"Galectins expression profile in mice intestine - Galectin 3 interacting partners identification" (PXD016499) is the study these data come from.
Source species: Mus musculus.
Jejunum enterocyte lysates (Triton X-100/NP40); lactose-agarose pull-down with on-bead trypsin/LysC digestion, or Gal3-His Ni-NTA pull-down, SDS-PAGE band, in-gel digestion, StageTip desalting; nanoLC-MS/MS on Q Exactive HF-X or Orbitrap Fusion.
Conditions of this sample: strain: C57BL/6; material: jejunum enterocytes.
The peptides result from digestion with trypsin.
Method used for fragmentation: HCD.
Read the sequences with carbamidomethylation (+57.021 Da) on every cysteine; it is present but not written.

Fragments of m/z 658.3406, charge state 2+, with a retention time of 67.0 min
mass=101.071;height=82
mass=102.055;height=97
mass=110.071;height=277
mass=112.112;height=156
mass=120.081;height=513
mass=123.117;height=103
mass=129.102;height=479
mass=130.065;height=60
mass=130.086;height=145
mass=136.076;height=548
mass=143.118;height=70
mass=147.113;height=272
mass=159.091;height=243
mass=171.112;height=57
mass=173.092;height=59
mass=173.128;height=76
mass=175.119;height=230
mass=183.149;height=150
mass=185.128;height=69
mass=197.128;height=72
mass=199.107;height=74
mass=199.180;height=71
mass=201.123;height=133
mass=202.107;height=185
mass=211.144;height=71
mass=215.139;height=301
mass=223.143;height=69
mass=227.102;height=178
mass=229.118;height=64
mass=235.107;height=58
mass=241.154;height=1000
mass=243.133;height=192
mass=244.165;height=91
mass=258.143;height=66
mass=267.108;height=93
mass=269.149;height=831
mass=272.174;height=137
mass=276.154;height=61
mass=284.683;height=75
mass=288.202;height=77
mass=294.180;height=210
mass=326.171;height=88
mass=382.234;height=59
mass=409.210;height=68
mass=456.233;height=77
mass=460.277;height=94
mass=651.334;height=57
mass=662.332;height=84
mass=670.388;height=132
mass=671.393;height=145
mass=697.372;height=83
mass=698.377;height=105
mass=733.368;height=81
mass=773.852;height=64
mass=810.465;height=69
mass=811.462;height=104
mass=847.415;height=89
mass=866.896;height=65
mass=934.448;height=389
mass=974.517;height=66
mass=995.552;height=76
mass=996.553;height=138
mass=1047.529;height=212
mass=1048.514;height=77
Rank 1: [Delta:H(2)C(2)]-ELISNASDALEK
Conf.: 0.85
Runners-up: other (0.15)
Calculated mass: 1314.6667 Da | Precursor error: -0.0 ppm | Bond coverage: 8 of 11 | Protein: Heat shock protein 75 kDa, mitochondrial (Trap1, Q9CQN1) | Position in protein: 117-128 | Measured neutral mass: 1314.667 Da
Annotated peaks: {"y1+": 147.113, "y2+": 276.154, "y4+": 460.277, "y6+": 662.332, "y7+": 733.368, "y8+": 847.415, "y9+": 934.448, "y10+": 1047.529, "b2+": 269.149, "b3+": 382.234, "y1-H2O+": 129.102, "y1-NH3+": 130.086, "y2-H2O+": 258.143, "a2+": 241.154, "E immonium": 102.055}